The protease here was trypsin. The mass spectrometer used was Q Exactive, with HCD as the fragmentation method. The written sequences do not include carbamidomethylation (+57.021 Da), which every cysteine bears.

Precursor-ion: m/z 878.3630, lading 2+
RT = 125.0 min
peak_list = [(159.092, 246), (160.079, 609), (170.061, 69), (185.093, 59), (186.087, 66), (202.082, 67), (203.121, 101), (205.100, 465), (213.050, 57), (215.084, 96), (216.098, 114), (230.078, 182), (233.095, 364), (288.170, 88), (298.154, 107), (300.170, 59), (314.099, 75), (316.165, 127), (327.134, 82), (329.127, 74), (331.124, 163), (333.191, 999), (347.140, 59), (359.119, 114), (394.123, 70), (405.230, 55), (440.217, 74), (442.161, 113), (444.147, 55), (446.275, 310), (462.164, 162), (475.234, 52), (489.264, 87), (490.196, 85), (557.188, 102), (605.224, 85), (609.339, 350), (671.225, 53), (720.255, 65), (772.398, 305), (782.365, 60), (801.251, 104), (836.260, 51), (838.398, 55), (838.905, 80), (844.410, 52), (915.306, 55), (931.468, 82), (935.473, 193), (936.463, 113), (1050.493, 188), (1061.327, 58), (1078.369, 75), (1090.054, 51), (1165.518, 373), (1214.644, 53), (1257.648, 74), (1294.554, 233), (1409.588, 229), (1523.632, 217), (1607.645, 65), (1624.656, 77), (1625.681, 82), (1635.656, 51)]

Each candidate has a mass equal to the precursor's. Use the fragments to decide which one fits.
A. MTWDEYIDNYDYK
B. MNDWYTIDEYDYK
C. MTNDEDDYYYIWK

C; MTNDEDDYYYIWK. Matched b and y ion counts: 3 for A, 1 for B and 13 for C.

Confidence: 0.99
Interpreted peaks:
333.191 y(2)
205.100 a(2)
1165.518 y(8)
233.095 b(2)
609.339 y(4)
446.275 y(3)
772.398 y(5)
159.092 imm W
1294.554 y(9)
1409.588 y(10)
1523.632 y(11)
935.473 y(6)
1050.493 y(7)
230.078 internal ND
331.124 internal TND
462.164 b(4)
316.165 y(2)-NH3
216.098 internal TN
359.119 internal NDE
442.161 internal DYY
557.188 internal DDYY
215.084 b(2)-H2O
490.196 internal YYY
605.224 internal DYYY
327.134 internal YY
329.127 b(3)-H2O
440.217 internal YYI
394.123 internal DDY
202.082 internal ND-CO
1607.645 y(12)-NH3
300.170 internal IW
347.140 b(3)